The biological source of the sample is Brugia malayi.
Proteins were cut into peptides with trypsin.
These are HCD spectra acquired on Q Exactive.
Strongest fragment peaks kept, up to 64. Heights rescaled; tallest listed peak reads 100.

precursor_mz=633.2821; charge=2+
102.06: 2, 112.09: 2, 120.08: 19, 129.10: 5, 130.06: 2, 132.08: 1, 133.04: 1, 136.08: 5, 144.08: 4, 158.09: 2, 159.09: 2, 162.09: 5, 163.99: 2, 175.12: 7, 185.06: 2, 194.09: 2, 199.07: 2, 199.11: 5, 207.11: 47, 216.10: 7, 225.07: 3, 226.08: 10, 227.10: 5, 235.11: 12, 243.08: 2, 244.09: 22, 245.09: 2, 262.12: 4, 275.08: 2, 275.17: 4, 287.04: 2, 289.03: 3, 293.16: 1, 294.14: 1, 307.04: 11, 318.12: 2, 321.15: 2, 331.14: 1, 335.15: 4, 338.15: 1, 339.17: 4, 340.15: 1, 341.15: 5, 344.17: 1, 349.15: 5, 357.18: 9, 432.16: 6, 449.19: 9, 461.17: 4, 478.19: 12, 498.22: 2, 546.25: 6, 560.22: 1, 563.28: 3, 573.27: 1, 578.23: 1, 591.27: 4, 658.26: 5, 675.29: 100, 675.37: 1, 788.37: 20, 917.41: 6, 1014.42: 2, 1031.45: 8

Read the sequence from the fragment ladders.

Precursor m/z 633.2821 at 2+ works out to 1264.550 Da neutral mass.

y ions: C-terminus first, starting mass water plus a proton (19.018):
y1 175.12: +156.10 = R
y2 335.15: +160.03 = C(+57.02)
y3 449.19: +114.04 = N
y4 578.23: +129.04 = E
y5 675.29: +97.06 = P
y6 788.37: +113.08 = L/I
y7 917.41: +129.04 = E
y8 1031.45: +114.04 = N
MH+ exceeds the last y ion by 234.11, corresponding to maybe A + Y, or F + S, or H + P; order not shown

Here is the b series, read from the N-terminus and starting from a proton (1.007):
b2 235.11: +234.10 = maybe A + Y, or F + S, or H + P; order not shown
b3 349.15: +114.04 = N
b4 478.19: +129.04 = E
b5 591.27: +113.08 = L/I

Result: (234.10 Da)NELPENC(cam)R, incomplete where a mass is shown. Mass does not tell L from I, so L stands for either.

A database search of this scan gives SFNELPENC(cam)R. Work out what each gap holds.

SF accounts for the 234.10 gap (calc. 234.100).
The peptide's calculated mass is 1264.551 Da.

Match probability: 99%
Interpreted peaks:
| m/z | ion |
|---|---|
| 102.06 | imm E |
| 112.09 | imm R-NH3 |
| 120.08 | imm F |
| 133.04 | imm C(cam) |
| 158.09 | y1-NH3 |
| 175.12 | y1 |
| 199.11 | int PE-CO |
| 207.11 | a2 |
| 216.10 | int NE-CO |
| 226.08 | int NE-H2O |
| 227.10 | int PE |
| 235.11 | b2 |
| 244.09 | int NE |
| 262.12 | int FN |
| 275.08 | int NC(cam) |
| 318.12 | y2-NH3 |
| 321.15 | a3 |
| 331.14 | b3-H2O |
| 335.15 | y2 |
| 338.15 | y5²⁺ |
| 339.17 | int NEL-H2O |
| 341.15 | int PEN |
| 349.15 | b3 |
| 357.18 | int NEL |
| 432.16 | y3-NH3 |
| 449.19 | y3 |
| 461.17 | b4-NH3 |
| 478.19 | b4 |
| 560.22 | y4-H2O |
| 563.28 | a5 |
| 573.27 | b5-H2O |
| 578.23 | y4 |
| 591.27 | b5 |
| 658.26 | y5-NH3 |
| 675.29 | y5 |
| 788.37 | y6 |
| 917.41 | y7 |
| 1014.42 | y8-NH3 |
| 1031.45 | y8 |